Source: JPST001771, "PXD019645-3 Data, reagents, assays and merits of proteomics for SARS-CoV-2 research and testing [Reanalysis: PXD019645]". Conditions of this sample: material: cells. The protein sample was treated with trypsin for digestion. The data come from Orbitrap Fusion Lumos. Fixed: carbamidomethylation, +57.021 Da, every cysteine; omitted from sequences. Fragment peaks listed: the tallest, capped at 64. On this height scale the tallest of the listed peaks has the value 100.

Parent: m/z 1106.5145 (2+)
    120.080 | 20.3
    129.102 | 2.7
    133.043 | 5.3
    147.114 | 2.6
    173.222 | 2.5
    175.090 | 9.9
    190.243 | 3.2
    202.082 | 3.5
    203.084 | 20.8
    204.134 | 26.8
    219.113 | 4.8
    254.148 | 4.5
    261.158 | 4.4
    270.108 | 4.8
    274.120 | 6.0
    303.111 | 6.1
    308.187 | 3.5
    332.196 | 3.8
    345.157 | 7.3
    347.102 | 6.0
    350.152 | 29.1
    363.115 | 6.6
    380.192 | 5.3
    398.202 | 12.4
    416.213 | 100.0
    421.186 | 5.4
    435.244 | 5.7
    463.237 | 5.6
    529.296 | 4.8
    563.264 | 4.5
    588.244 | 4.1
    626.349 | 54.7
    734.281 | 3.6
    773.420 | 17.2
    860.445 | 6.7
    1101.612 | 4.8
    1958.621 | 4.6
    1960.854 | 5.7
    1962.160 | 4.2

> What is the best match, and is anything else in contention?
1. MAFLCAACGEIQSFPLPDGK, very strong

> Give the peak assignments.
y4 = 416.213 | y6 = 626.349 | b3 = 350.152 | y2 = 204.134 | b2 = 203.084 | imm(F) = 120.080 | y7 = 773.420 | y4-18 = 398.202 | a2 = 175.090 | internal LCA = 345.157 | y8 = 860.445 | internal CAA = 303.111 | internal LC = 274.120 | internal CGE = 347.102 | a4 = 435.244 | b4 = 463.237 | internal FLC = 421.186 | imm(C(cam)) = 133.043 | internal PDG = 270.108 | internal AF = 219.113 | y5 = 529.296 | internal FL = 261.158 | internal AFL = 332.196 | y1-18 = 129.102 | y1 = 147.114